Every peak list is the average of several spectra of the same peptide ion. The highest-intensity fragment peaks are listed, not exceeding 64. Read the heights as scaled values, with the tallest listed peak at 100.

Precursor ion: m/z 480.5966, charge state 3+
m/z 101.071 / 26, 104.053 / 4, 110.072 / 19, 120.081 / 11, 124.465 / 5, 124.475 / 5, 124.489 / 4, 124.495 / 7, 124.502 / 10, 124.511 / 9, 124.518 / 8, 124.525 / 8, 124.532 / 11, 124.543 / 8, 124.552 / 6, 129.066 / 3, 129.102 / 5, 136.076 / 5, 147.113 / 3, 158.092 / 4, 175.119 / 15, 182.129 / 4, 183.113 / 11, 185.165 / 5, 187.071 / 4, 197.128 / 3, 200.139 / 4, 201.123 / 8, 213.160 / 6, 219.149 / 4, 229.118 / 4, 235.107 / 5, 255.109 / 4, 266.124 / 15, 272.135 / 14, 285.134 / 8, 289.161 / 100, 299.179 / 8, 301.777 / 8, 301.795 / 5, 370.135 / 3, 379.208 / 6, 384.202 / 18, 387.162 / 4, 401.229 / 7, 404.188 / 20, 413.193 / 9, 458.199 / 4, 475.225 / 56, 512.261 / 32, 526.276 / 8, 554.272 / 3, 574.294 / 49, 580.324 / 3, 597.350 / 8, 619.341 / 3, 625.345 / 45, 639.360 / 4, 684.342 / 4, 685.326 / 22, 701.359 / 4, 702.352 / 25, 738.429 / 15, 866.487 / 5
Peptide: VFHQLIQVADNR
Conf.: 0.99
Mods: none | Molecular formula: C64H102N20O18 | Monoisotopic mass: 1438.7681 Da | Matched intensity: 73% | Cleavages seen: 9 of 11 | Source protein: Enterobactin synthase component F (entF, P11454) | Stretches of unproven order: V1-H3
Assignments: 175.119 (y1), 289.161 (y2), 404.188 (y3), 475.225 (y4), 574.294 (y5), 702.352 (y6), 384.202 (b3), 512.261 (b4), 625.345 (b5), 738.429 (b6), 866.487 (b7), 158.092 (y1-17), 272.135 (y2-17), 387.162 (y3-17), 458.199 (y4-17), 684.342 (y6-18), 685.326 (y6-17), 219.149 (a2), 597.350 (a5), 187.071 (int. AD), 266.124 (int. HQ), 285.134 (int. FH), 379.208 (int. HQL), 413.193 (int. FHQ), 526.276 (int. FHQL), 101.071 (imm. Q), 110.072 (imm. H), 120.081 (imm. F)

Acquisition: The sample was taken from Escherichia coli. Fragmentation method: HCD.